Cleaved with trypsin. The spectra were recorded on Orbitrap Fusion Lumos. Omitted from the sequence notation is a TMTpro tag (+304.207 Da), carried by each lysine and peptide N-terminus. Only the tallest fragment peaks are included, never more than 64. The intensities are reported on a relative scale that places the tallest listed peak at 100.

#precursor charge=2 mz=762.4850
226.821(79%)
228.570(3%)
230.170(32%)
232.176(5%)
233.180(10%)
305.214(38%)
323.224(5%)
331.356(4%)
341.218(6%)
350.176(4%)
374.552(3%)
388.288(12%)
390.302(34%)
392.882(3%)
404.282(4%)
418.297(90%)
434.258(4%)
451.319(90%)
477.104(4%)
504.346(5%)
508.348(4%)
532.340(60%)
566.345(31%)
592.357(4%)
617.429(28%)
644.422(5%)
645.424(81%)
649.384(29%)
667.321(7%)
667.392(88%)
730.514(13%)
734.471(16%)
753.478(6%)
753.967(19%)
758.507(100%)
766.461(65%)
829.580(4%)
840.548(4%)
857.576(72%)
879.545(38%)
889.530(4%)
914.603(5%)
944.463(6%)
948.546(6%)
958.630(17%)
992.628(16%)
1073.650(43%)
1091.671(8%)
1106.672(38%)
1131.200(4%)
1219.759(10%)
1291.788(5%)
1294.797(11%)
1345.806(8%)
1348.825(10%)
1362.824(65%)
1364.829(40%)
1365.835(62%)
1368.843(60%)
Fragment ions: y1+ +K 451.319, y2+ +D 566.345, y3+ +T 667.392, y4+ +V 766.461, y5+ +L 879.545, y6+ +L 992.628, y7+ +N 1106.672, b1+ +L 418.297, b2+ +N 532.340, b3+ +L 645.424, b4+ +L 758.507, b5+ +V 857.576, b6+ +T 958.630, b7+ +D 1073.650, y3-H2O+ 649.384, b5-NH3+ 840.548, a1+ 390.302, a2+ 504.346, a3+ 617.429, a4+ 730.514, a5+ 829.580, p-H2O++ 753.478, p-NH3++ 753.967, int(NLL) 341.218, tag ion 305.214
Match: LNLLVTDK
ID confidence: very strong, 99%
Mods: only the fixed ones
Calculated monoisotopic mass: 1522.9580 Da
Mass error: -1.7 ppm
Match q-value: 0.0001
Observed mass: 1522.955 Da
Order taken from the database: none